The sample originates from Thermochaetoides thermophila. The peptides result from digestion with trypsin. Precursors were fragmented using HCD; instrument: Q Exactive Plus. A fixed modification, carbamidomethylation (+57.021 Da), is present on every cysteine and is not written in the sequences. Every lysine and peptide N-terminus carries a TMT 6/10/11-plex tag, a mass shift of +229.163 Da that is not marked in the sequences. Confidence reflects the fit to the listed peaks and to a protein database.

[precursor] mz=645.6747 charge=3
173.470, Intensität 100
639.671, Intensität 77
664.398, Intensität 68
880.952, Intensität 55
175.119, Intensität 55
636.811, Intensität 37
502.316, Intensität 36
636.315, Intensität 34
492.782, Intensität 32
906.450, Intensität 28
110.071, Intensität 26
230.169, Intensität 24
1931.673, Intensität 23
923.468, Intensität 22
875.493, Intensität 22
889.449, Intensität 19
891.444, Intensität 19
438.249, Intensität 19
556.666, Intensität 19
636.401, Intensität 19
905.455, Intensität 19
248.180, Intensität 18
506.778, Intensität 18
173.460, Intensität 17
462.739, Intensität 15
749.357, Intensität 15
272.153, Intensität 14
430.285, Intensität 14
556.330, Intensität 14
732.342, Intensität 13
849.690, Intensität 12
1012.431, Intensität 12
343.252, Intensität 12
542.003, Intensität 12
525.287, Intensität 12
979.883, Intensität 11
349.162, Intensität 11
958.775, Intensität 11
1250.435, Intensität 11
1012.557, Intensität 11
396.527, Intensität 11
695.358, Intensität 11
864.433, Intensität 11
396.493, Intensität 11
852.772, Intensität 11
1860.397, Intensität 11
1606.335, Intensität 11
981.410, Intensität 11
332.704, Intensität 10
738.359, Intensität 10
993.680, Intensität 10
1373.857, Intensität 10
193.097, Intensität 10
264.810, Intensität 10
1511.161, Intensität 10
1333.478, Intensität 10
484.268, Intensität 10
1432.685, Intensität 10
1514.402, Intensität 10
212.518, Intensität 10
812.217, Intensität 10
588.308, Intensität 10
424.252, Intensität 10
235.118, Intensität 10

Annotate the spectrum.
- imm. H, 110.071
- y1, 175.119
- tag ion, 230.169
- internal-PH, 235.118
- y4^2, 272.153
- b4^2, 332.704
- b1, 343.252
- internal-HPN, 349.162
- b2, 430.285
- b6^2, 438.249
- b7^2, 506.778
- y4-18, 525.287
- y11^2, 636.315
- a4, 636.401
- y11^2+i, 636.811
- precursor-18^3, 639.671
- b4, 664.398
- b6, 875.493
- b14^2, 880.952
- y8-18, 905.455
- y8, 923.468
- b7, 1012.557

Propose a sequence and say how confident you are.
LSPHPNHPAPDRPDR, 0.99

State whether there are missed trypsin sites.
No.